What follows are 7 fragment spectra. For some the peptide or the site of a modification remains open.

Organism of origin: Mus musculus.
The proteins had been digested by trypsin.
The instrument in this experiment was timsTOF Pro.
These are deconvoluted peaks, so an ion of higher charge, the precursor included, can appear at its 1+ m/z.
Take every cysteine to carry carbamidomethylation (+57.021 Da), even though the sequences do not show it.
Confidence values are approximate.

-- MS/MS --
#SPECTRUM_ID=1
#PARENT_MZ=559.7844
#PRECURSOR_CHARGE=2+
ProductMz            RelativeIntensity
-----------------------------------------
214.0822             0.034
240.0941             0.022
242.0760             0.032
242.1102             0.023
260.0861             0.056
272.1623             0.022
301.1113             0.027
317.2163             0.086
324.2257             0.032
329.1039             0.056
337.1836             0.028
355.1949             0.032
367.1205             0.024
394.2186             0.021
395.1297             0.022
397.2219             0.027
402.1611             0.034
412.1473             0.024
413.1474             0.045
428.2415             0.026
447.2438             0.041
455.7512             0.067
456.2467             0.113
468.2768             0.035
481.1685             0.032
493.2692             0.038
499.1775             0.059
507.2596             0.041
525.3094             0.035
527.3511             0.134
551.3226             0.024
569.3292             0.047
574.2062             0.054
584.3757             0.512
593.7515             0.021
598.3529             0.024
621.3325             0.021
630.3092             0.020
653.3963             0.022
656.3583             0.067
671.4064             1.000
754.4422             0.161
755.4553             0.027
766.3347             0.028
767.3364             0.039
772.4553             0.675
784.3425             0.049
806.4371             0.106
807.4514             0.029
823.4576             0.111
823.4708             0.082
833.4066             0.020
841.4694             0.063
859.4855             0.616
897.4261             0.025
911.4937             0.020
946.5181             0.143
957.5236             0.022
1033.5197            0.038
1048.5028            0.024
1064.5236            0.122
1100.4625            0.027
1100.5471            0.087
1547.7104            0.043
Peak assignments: 317.2163 y3 +LGK | 527.3511 y5 +PL | 584.3757 y6 +G | 671.4064 y7 +S | 772.4553 y8 +T | 859.4855 y9 +S | 946.5181 y10 +S | 260.0861 b3 +DGS | 653.3963 y7-H2O | 754.4422 y8-H2O | 841.4694 y9-H2O | 493.2692 y11-H2O^2 | 242.0760 b3-H2O | 329.1039 b4-H2O | 574.2062 b7-H2O | 784.3425 b9-H2O | 897.4261 b10-H2O | 324.2257 internal PLL | 355.1949 internal SGPL
Interpretation: DGSSTSGPLLGK
Estimated confidence: very strong, 99%
Modified residues: none; Chemical formula: C46H79N13O19; Source protein: CUB and zona pellucida-like domain-containing protein 1 (Cuzd1, P70412); Taxon: Mus musculus; Measured neutral mass: 1117.554 Da; Peptide ends: one end was not made by the enzyme

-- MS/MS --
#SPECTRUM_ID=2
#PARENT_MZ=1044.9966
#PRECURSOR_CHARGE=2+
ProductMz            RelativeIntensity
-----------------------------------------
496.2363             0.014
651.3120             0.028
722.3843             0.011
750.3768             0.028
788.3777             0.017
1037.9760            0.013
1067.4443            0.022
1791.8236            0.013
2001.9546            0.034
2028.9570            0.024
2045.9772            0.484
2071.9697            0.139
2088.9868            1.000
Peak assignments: 1067.4443 y9 | 788.3777 y13^2 | 1791.8236 y15 +SE | 651.3120 b6 | 750.3768 b7 +V | 496.2363 b5-H2O | 722.3843 a7 | 2088.9868 prec
Interpretation: TPVSEHVTK(carb)CCSGSLVER
Estimated confidence: very weak, 30%
Other possibilities: other [moderate, 70%]
Measured neutral mass: 2087.979 Da

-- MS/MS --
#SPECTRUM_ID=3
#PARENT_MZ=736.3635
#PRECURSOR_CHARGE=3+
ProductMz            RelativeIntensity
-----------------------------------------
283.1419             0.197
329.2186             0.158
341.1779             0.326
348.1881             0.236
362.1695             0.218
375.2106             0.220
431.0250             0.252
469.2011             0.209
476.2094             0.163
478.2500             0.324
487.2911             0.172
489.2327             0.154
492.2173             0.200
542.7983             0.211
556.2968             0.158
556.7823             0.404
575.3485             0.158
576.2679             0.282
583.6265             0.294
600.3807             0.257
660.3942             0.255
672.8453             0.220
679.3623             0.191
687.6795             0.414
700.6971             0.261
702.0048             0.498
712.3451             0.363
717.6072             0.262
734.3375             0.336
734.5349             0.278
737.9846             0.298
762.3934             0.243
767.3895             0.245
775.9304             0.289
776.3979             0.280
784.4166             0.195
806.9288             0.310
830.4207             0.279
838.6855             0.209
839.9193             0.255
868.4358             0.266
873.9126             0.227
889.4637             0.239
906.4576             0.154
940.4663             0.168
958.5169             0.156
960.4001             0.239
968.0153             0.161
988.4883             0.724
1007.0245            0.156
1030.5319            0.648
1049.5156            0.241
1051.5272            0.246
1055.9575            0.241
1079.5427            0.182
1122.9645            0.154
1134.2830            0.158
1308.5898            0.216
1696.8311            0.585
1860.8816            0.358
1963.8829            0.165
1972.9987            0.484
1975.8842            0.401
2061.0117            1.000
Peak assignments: 487.2911 y4 | 600.3807 y5 +I | 830.4207 y7 +N(deam)D | 958.5169 y8 +K | 1696.8311 y14 | 1972.9987 y16 +LY | 1030.5319 y17^2 +S | 348.1881 b3 +FSL | 2061.0117 b17 | 839.9193 y14-H2O^2
Interpretation: FSLYFLAYEDKN(deam)DIPKDK
Estimated confidence: strong, 90%
Modified residues: deamidation on N12; Chemical formula: C104H151N21O32; Source protein: Lactoylglutathione lyase (Glo1, Q9CPU0); Taxon: Mus musculus; Measured neutral mass: 2206.069 Da

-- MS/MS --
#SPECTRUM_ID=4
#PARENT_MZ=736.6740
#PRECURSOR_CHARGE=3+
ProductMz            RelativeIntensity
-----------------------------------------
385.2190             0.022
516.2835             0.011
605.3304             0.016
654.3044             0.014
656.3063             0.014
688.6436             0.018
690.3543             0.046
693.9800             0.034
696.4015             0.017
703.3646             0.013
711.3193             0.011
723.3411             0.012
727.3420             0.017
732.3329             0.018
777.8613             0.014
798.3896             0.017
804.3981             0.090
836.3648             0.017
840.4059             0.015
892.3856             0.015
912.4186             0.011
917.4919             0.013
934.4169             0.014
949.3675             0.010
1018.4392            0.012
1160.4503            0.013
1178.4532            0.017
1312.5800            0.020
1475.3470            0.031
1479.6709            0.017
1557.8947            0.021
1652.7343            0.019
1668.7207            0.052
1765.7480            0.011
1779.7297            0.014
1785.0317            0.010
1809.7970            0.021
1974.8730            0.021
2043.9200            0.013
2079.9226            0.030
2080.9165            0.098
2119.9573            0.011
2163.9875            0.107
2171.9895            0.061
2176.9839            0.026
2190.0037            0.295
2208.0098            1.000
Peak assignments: 654.3044 y6 | 1178.4532 y10 | 385.2190 b3 +RLD | 690.3543 b6 +FTG | 804.3981 b7 +N | 917.4919 b8 +L | 1312.5800 b11 +IED(ca) | 777.8613 b13^2 +IE | 1974.8730 b17 | 1160.4503 y10-H2O | 1652.7343 b14-NH3 | 1809.7970 b16-H2O | 2043.9200 b18-H2O | 2208.0098 prec
Interpretation: RLDFTGNLIEDIEDGTFSK and a calcium ion in place of two protons (+37.947 Da), position not fixed by the fragments
Estimated confidence: weak, 40%
Other possibilities: other [weak, 60%]
Measured neutral mass: 2207.000 Da

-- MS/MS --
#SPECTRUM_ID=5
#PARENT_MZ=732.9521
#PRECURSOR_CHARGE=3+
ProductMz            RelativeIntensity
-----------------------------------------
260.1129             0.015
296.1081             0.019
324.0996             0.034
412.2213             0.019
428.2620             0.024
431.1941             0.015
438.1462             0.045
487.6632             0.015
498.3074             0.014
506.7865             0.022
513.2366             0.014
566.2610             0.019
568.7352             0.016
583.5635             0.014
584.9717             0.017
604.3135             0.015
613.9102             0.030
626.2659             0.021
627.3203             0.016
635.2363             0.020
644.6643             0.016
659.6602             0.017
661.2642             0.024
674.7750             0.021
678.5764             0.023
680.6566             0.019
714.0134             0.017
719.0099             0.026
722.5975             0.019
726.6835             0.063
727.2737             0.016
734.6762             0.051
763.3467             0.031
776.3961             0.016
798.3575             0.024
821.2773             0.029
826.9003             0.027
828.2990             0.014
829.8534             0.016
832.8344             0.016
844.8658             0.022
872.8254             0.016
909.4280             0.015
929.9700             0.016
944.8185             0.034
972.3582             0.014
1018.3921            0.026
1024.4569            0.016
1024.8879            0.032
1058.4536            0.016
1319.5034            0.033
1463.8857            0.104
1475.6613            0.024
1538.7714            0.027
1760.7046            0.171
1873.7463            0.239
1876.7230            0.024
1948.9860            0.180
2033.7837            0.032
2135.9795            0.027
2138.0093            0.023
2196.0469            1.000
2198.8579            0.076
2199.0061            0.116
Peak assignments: 1319.5034 y10 | 1873.7463 y15 | 2033.7837 y16 +C | 324.0996 b2 +YC | 438.1462 b3 +N | 296.1081 a2 | 727.2737 prec-NH3^3
Interpretation: YCNPDLDLRDDPCCSFQ with a sodium ion in place of a proton (+21.982 Da); the site is not settled
Estimated confidence: very weak, 30%
Other possibilities: other [moderate, 70%]
Measured neutral mass: 2195.834 Da

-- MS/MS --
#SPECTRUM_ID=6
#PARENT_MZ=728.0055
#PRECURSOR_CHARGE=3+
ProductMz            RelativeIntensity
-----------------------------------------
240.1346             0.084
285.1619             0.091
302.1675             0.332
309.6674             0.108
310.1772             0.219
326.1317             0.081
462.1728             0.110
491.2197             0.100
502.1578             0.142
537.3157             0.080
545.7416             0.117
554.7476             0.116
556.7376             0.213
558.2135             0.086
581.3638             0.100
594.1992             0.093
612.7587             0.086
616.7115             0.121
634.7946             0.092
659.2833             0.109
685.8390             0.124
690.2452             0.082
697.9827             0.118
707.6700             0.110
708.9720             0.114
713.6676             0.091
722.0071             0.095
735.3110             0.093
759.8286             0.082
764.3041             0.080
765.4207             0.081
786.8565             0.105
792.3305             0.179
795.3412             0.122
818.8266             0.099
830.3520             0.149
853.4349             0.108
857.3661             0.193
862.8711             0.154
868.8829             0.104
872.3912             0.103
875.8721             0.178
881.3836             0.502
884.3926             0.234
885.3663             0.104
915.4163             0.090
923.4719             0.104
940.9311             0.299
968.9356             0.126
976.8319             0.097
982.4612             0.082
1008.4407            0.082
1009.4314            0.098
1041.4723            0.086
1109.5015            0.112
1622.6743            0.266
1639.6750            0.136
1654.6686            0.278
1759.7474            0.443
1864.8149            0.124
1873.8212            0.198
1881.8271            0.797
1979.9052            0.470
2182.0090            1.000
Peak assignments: 310.1772 y2 +YK | 765.4207 y6 | 923.4719 y8 +GT | 792.3305 y13^2 | 1654.6686 y14 +A | 884.3926 y15^2 +L | 940.9311 y16^2 +L | 1979.9052 y17 +V | 302.1675 b3 +TTV | 1759.7474 b16 | 818.8266 y14-H2O^2 | 875.8721 y15-NH3^2 | 581.3638 b6-H2O | 722.0071 prec-H2O^3 | 2182.0090 prec
Interpretation: TTVLLADMNDFGTVNEIYK plus a calcium ion in place of two protons (+37.947 Da), site not determined
Estimated confidence: strong, 90%
Source protein: 2-iminobutanoate/2-iminopropanoate deaminase (Rida, P52760); Taxon: Mus musculus; Measured neutral mass: 2180.995 Da

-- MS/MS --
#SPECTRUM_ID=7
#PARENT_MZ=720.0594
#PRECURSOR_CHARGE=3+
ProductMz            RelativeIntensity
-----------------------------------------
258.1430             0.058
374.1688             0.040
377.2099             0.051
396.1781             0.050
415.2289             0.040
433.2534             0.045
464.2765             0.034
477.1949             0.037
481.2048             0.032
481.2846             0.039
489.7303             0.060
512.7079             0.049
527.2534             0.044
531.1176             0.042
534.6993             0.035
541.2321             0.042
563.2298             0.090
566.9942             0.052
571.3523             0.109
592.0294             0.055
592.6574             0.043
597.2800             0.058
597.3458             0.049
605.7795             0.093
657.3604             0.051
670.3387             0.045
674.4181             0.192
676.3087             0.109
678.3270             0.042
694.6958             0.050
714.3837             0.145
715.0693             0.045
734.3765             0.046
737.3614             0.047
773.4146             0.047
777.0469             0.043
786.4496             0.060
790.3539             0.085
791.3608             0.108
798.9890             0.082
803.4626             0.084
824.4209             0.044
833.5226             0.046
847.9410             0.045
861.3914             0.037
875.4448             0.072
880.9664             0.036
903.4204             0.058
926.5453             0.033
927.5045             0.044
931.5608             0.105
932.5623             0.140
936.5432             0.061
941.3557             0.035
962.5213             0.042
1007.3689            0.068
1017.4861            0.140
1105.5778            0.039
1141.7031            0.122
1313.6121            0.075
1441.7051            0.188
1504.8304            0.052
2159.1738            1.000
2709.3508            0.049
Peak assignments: 674.4181 y6 | 803.4626 y7 +E | 931.5608 y8 +K | 1141.7031 y10 +PL | 571.3523 y10^2 | 563.2298 b5 | 676.3087 b6 +I | 790.3539 b7 +N | 1017.4861 b9 +LN | 847.9410 b15^2 | 786.4496 y7-NH3 | 734.3765 b13-NH3^2 | 714.3837 prec-NH3^3
Interpretation: M(ox)S(-h2o)AFQINLNPLKEPLGFIK
Estimated confidence: very weak, 35%
Other possibilities: other [moderate, 65%]
Measured neutral mass: 2157.156 Da